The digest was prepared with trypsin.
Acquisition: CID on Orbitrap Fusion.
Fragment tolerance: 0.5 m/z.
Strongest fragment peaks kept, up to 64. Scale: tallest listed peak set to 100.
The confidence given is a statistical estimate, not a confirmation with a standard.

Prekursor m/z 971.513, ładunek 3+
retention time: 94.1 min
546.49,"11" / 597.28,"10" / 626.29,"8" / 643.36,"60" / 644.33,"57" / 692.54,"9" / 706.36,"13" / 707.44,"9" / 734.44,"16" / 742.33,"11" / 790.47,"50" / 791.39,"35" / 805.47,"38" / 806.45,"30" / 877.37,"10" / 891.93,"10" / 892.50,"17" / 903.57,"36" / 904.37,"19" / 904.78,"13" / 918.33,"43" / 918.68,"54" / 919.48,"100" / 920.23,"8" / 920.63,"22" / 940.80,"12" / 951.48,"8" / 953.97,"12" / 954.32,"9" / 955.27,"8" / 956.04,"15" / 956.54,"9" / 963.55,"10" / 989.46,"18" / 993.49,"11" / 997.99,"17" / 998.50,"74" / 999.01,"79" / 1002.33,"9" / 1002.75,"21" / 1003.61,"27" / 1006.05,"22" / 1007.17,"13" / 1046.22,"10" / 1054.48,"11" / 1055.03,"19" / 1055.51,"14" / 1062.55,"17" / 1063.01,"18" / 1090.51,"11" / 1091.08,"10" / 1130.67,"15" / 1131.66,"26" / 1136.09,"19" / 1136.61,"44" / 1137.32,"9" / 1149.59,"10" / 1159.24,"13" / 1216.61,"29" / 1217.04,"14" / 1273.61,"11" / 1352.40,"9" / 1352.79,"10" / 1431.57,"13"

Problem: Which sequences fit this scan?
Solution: AIALLDHAIPGTQEAGSHQVIFPGGTVGR - 0.99

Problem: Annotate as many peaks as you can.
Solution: 998.50 = y20++; 643.36 = y7; 918.68 = b9; 790.47 = y8; 805.47 = b8; 903.57 = y9; 1002.75 = y10; 904.37 = y9 isotope; 734.44 = b7; 956.04 = b19++; 1130.67 = y11; 706.36 = y14++; 546.49 = y6; 891.93 = b18++

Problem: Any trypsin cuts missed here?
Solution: None.

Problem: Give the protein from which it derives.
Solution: Rab GDP dissociation inhibitor (AB1Y20_017789, A0AB34JPE9), residues 329 to 357.

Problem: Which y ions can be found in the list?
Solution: y6, y7, y8, y9, y10, y11, y14 and y20.